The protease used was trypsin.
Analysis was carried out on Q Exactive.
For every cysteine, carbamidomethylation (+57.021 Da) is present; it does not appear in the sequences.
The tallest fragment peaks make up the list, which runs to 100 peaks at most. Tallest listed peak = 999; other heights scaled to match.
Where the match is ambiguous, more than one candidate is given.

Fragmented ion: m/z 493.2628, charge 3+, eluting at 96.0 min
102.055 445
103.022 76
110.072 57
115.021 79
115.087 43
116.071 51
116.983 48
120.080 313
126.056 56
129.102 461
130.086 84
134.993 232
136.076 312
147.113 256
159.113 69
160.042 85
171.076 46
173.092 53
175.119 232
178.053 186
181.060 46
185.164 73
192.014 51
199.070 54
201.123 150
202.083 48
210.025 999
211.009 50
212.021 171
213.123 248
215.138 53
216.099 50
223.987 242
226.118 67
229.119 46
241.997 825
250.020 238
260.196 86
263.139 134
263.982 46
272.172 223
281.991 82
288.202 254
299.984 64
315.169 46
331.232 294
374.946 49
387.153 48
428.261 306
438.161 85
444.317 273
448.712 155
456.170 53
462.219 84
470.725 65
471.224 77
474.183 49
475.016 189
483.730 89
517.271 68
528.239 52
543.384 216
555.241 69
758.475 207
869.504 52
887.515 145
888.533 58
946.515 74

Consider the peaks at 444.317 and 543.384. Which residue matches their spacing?
gap=99.067; residue=valine (V); residue mass=99.068

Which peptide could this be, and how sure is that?
  ESSTSVESQVIALK 99%

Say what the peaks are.
a1 = 102.055, y1-H2O = 129.102, y1-NH3 = 130.086, y1 = 147.113, b2-H2O = 199.070, y2 = 260.196, y3 = 331.232, b4-H2O = 387.153, y4 = 444.317, b5-H2O = 474.183, y5 = 543.384, y7 = 758.475, y8-H2O = 869.504, y8 = 887.515

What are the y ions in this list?
y1, y2, y3, y4, y5, y7 and y8.